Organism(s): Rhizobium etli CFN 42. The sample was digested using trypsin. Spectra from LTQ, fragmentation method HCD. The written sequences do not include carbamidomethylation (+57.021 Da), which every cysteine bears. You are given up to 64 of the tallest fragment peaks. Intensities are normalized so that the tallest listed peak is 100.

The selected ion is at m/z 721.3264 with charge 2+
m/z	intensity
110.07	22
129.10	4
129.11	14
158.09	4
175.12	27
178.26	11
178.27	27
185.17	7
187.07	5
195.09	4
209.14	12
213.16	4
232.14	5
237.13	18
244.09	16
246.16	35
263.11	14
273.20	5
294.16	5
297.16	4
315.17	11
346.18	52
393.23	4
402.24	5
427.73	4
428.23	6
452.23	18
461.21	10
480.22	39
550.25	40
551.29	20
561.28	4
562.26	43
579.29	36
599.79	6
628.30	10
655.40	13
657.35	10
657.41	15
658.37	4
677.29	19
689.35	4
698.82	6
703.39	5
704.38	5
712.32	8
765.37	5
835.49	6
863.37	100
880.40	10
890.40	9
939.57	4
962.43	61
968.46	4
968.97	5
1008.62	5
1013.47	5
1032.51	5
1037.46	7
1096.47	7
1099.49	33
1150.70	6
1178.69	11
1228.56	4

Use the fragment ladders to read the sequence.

The precursor's neutral mass is 1440.638 Da, given m/z 721.3264 and charge 2+.

The y series is read from the C-terminus and starts from water plus a proton (19.018):
y1 175.12: +156.10 = R
y3 346.18: +171.06 = a gap that fits G + N (order open)
y4 461.21: +115.03 = D
y5 562.26: +101.05 = T
y6 677.29: +115.03 = D
y7 863.37: +186.08 = W
y8 962.43: +99.06 = V
y9 1099.49: +137.06 = H
Step from the final y ion to the whole peptide (MH+): 342.16 = residues not identified by this step

b series (read from the N-terminus; start 1.007, a proton):
b? 187.07: +186.06 = a gap that fits W, or A + D, or E + G (order open)
b? 244.09: +57.02 = G
b? 480.22: +236.13 = a gap that fits H + V (order open)
b? 579.29: +99.07 = V
b? 765.37: +186.08 = W
b? 880.40: +115.03 = D
b? 1096.47: +216.07 = a gap that fits D + T, or E + S (order open)
Taking water and the last b ion from MH+ leaves 327.16 = residues not identified by this step

From b 244.09, y 1099.49 and the neutral mass: 99.07 = V

These steps get as far as (186.06 Da)GVHVWDTD(171.06 Da)R, leaving the gaps open.

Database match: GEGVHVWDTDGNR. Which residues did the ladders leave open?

Gap 186.06 -> GE (186.064)
Gap 171.06 -> GN (171.064)
The whole peptide comes to 1440.638 Da, against 1440.638 measured.

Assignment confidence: very strong
Fragment matches: 863.37 y7; 962.43 y8; 346.18 y3; 562.26 y5; 550.25 y9²⁺; 480.22 b5; 579.29 b6; 1099.49 y9; 175.12 y1; 110.07 Imm-H; 551.29 a6; 677.29 y6; 237.13 VH internal; 452.23 a5; 244.09 b3; 209.14 VH-CO internal; 461.21 y4; 628.30 y11²⁺; 880.40 b8; 712.32 prec-H2O²⁺; 1096.47 b10; 599.79 y10²⁺; 765.37 b7; 187.07 b2; 294.16 GVH internal; 393.23 GVHV internal; 158.09 y1-NH3; 561.28 b6-H2O